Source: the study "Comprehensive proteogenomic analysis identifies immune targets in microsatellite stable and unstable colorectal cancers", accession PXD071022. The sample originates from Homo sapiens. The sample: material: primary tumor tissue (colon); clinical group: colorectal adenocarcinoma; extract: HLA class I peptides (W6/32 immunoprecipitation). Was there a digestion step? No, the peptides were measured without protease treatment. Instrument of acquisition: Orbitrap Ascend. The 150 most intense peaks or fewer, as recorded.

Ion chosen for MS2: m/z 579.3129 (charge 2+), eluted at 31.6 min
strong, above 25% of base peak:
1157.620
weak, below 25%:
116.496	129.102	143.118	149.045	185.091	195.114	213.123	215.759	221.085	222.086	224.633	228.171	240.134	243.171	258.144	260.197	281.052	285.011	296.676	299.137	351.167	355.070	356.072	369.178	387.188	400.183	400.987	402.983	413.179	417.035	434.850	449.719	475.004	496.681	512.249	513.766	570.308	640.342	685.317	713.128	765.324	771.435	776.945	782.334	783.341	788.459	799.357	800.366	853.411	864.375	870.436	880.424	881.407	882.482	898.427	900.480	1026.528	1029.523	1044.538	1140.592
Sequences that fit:
#1 KEEPSNNVKL (99%)
PTMs: none
Precursor mass error: +2.1 ppm
Explained intensity: 71%
Protein: Importin subunit beta-1 (KPNB1, Q14974)
Position in protein: 183-192
Organism: Homo sapiens
Measured neutral mass: 1156.611 Da
Annotation: [(240.134, "b2-H2O"), (243.171, "y2-NH3"), (258.144, "b2"), (260.197, "y2"), (299.137, "int. PSN"), (369.178, "b3-H2O"), (387.188, "b3"), (400.183, "b7²⁺"), (413.179, "int. PSNN"), (449.719, "b8²⁺"), (512.249, "int. PSNNV"), (513.766, "b9²⁺"), (570.308, "precursor-H2O²⁺"), (640.342, "int. PSNNVK"), (685.317, "b6"), (771.435, "y7"), (782.334, "b7-NH3"), (783.341, "b7-NH3 13C"), (799.357, "b7"), (800.366, "b7 13C"), (870.436, "a8"), (880.424, "b8-H2O"), (881.407, "b8-NH3"), (898.427, "b8"), (900.480, "y8"), (1026.528, "b9"), (1029.523, "y9"), (1157.620, "precursor")]